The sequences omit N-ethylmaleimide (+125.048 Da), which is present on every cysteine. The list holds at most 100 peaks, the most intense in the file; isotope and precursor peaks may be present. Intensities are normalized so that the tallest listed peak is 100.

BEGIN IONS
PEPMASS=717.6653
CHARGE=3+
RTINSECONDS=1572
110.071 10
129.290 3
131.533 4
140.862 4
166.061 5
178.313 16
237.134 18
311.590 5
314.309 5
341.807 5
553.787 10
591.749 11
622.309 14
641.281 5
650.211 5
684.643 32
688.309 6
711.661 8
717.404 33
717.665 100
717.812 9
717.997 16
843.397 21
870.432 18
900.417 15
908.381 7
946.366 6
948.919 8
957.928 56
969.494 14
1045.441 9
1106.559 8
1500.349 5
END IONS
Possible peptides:
1. VHDNPTEDHHVSSTIYGSR	highly likely, 90%
Formula: C90H135N29O33
Error: -1.7 ppm
Explained intensity: 77%
Backbone bonds with an ion: 8 of 18
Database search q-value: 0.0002
Protein's organism: Rhodotorula toruloides
Neutral mass: 2149.974 Da
Peak annotations:
110.07,imm. H
237.13,b2
553.79,y10 2+
591.75,b10 2+
622.31,y11 2+
641.28,b11 2+
684.64,y18 3+
711.66,precursor-H2O 3+
717.67,precursor 3+
718.00,precursor 3+ isotope
843.40,y15 2+
870.43,y8
900.42,y16 2+
908.38,b8
948.92,y17-H2O 2+
957.93,y17 2+
969.49,y9
1045.44,b9
1106.56,y10

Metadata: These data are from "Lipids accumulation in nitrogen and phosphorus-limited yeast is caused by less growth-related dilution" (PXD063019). Species in the dataset: Yarrowia lipolytica and Rhodotorula toruloides. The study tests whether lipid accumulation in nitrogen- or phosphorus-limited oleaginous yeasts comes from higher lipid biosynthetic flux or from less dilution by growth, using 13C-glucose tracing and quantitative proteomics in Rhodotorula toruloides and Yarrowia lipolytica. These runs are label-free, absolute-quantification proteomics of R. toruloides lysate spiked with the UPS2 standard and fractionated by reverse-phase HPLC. Recorded for this sample: strain: IFO0880; material: cells; method: label-free data-dependent acquisition, Orbitrap Fusion Lumos. Proteolytic enzyme: trypsin. How were the ions fragmented? By HCD.